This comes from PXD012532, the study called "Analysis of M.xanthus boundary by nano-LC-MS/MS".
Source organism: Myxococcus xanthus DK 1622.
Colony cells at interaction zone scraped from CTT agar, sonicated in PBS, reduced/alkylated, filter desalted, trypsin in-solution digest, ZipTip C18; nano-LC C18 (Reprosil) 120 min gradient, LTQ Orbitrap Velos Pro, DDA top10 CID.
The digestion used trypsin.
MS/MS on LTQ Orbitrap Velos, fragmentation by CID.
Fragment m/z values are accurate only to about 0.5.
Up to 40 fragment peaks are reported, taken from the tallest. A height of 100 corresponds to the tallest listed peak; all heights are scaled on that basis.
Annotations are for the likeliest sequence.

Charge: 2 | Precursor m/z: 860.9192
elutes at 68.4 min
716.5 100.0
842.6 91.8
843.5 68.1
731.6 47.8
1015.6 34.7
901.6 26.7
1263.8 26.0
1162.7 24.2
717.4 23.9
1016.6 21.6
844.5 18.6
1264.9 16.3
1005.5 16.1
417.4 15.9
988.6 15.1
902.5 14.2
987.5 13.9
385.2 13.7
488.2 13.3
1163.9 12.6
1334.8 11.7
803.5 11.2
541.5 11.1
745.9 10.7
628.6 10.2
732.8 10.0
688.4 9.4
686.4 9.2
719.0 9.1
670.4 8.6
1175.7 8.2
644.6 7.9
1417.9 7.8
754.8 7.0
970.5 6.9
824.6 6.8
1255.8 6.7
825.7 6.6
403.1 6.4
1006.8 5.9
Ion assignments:
* 417.4 = y3
* 488.2 = y4
* 716.5 = y6
* 901.6 = y8
* 1015.6 = y9
* 1162.7 = y10
* 1263.8 = y11
* 1334.8 = y12
* 1005.5 = b10
* 541.5 = b6-H2O
* 688.4 = b7-H2O
* 803.5 = b8-NH3
* 987.5 = b10-H2O
* 988.6 = b10-NH3
* 717.4 = y6 13C
* 902.5 = y8 13C
* 1016.6 = y9 13C
* 1163.9 = y10 13C
* 1264.9 = y11 13C
Best hit: EGVTATFNGQPMALER (prob. 0.99)
Elemental formula: C73H117N21O25S
Calculated mass: 1719.8250 Da
Precursor mass error: -0.7 ppm
Backbone bonds with an ion: 8 of 15
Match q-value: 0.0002
Neutral mass: 1719.824 Da